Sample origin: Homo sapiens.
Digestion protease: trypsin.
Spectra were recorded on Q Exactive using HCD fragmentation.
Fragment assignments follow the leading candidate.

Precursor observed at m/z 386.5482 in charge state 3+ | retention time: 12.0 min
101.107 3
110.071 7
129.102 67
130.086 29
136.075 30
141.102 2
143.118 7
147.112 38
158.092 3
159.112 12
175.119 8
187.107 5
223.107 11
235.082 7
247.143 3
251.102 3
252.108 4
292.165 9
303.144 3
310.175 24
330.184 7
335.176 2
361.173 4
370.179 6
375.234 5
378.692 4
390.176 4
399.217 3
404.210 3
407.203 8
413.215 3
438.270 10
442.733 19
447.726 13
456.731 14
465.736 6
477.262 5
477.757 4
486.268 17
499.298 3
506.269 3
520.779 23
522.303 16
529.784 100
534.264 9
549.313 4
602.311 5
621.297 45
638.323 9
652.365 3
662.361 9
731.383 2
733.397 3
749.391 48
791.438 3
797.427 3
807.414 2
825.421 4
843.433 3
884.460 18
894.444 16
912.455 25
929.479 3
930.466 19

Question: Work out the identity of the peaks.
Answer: y8(2+) at 529.784, y1-H2O at 129.102, y1 at 147.112, Y immonium at 136.075, y1-NH3 at 130.086, y2 at 310.175, y8-H2O(2+) at 520.779, y7(2+) at 486.268, a2 at 159.112, y3 at 438.270, y2-H2O at 292.165, internal YRVD at 534.264, internal SYR at 407.203, y7-H2O(2+) at 477.262, b2 at 187.107, y7-NH3(2+) at 477.757, y5 at 652.365, K immonium at 101.107, b4 at 506.269, y6-NH3 at 791.438, internal RVDK at 499.298

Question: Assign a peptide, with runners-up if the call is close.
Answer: VSYRVDKYK (99%)

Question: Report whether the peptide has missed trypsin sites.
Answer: The count is 2, after R4 and K7.

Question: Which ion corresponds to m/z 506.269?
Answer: The ion b4 gives the peak at m/z 506.269; it corresponds to the first 4 residues (VSYR), charge 1+.

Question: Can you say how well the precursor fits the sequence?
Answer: We calculate m/z 386.5486, so the error is -1.1 ppm.